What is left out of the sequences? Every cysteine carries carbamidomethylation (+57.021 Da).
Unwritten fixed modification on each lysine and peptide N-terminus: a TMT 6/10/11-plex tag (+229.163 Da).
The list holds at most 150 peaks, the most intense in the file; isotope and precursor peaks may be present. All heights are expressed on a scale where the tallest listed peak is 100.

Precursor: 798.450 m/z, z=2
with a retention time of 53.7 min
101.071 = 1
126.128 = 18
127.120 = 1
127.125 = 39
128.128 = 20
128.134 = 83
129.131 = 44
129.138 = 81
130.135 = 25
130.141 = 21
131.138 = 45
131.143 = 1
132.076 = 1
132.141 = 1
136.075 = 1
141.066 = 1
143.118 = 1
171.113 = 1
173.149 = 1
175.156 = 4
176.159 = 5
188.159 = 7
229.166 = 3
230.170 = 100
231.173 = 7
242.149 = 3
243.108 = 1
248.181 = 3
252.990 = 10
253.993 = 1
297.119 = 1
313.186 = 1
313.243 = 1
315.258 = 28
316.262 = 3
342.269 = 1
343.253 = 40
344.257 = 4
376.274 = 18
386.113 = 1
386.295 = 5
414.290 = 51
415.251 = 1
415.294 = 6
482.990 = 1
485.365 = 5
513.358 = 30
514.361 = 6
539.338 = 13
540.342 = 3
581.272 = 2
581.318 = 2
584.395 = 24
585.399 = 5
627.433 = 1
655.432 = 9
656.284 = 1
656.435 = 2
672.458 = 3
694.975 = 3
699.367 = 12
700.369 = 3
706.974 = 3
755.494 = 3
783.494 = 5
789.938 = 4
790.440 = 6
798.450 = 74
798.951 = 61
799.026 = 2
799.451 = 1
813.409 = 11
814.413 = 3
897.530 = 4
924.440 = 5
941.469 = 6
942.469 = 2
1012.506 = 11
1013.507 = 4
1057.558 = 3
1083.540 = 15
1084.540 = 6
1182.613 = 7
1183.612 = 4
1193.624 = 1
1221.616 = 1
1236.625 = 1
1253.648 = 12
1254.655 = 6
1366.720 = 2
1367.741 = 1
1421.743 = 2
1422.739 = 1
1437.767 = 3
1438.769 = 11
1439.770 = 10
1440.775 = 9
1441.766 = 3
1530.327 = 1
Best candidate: IAVAAQNCYK (almost certain)
Modified residues: only the fixed ones; Bond coverage: 9 of 9; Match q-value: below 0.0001; Neutral mass: 1594.885 Da; Order not fixed by the main ion series: none
Annotation: 101.071 imm Q | 126.128 reporter | 127.120 reporter | 127.125 reporter | 128.128 reporter | 128.134 reporter | 129.131 reporter | 129.138 reporter | 130.135 reporter | 130.141 reporter | 131.138 reporter | 131.143 reporter | 132.141 reporter M+1 | 136.075 imm Y | 143.118 internal AV-CO | 171.113 internal AV | 230.170 tag ion | 231.173 tag ion M+1 | 242.149 internal AVA | 243.108 internal QN | 313.186 internal AVAA | 315.258 a1 | 316.262 a1 M+1 | 343.253 b1 | 344.257 b1 M+1 | 376.274 y1 | 386.295 a2 | 414.290 b2 | 415.294 b2 M+1 | 485.365 a3 | 513.358 b3 | 514.361 b3 M+1 | 539.338 y2 | 540.342 y2 M+1 | 584.395 b4 | 585.399 b4 M+1 | 627.433 a5 | 655.432 b5 | 656.435 b5 M+1 | 699.367 y3 | 700.369 y3 M+1 | 755.494 a6 | 783.494 b6 | 789.938 precursor-NH3++ | 790.440 precursor-NH3++ M+1 | 798.450 precursor++ | 798.951 precursor++ M+1 | 799.451 precursor++ M+2 | 813.409 y4 | 814.413 y4 M+1 | 897.530 b7 | 924.440 y5-NH3 | 941.469 y5 | 942.469 y5 M+1 | 1012.506 y6 | 1013.507 y6 M+1 | 1057.558 b8 | 1083.540 y7 | 1084.540 y7 M+1 | 1182.613 y8 | 1183.612 y8 M+1 | 1236.625 y9-NH3 | 1253.648 y9 | 1254.655 y9 M+1

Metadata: Organism(s): Mus musculus. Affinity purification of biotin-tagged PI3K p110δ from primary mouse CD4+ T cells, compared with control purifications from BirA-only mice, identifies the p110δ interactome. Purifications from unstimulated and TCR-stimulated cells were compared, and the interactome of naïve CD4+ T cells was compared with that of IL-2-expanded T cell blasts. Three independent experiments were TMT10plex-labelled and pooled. Sample conditions: material: CD4+ T cell blasts; extract: streptavidin affinity purification; mixed: p110δ-AviTag vs control pull-down, unstimulated vs TCR-stimulated. Proteins were digested with trypsin. Recorded with HCD fragmentation (instrument: Q Exactive Plus).